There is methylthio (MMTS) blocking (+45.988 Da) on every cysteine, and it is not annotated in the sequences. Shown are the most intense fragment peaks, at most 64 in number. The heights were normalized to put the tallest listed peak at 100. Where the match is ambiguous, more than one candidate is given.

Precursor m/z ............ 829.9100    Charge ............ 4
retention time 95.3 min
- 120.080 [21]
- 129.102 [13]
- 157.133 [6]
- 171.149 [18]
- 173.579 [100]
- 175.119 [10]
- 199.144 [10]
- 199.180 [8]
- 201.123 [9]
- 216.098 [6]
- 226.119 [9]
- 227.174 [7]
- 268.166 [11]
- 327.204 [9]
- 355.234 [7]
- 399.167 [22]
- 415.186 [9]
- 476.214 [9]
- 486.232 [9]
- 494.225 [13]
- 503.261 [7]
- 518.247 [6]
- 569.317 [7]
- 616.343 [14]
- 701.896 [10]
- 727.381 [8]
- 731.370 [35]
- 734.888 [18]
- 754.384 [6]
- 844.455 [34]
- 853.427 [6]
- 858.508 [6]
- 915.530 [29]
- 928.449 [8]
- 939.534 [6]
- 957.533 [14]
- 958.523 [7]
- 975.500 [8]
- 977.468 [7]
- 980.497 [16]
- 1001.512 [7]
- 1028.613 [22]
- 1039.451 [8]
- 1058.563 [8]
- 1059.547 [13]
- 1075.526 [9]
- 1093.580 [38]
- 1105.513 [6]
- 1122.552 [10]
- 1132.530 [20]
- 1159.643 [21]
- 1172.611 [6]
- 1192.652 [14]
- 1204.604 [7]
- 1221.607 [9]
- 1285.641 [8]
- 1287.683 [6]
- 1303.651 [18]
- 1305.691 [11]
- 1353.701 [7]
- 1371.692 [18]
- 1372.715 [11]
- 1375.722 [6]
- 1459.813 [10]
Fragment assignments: y4 (503.261), y5 +L (616.343), y6 +D (731.370), y7 +L (844.455), y8 +L (957.533), y10 +TT (1159.643), y12 +PD (1371.692), y13++ +P (734.888), b2 +VV (199.144), b3 +Q (327.204), b12 (1303.651), y1-H2O (129.102), y4-NH3 (486.232), y8-H2O (939.534), y12-H2O (1353.701), b12-H2O (1285.641), a2 (171.149), internal PWD (399.167), internal PDTT (415.186), F immonium (120.080)
Assignment: VVQCSDLGLDKVPWDFPPDTTLLDLQNNK (high)
Mods: only the fixed ones
Formula: C147H230N36O47S2
Calculated monoisotopic mass: 3315.6156 Da
Explained intensity: 36%
Protein match: Decorin (Dcn, P28654)
Location: 59-87
Protein's organism: Mus musculus
Measured neutral mass: 3315.611 Da

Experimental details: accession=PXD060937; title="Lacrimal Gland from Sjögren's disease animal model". Source organism: Mus musculus. Recorded for this sample: material: lacrimal gland; strain: BALB/c; health: healthy control; time: 38 weeks of age; extract: urea lysate, S-Trap tryptic digest. The digesting enzyme was trypsin. Acquisition details: instrument Orbitrap Fusion ETD, fragmentation HCD.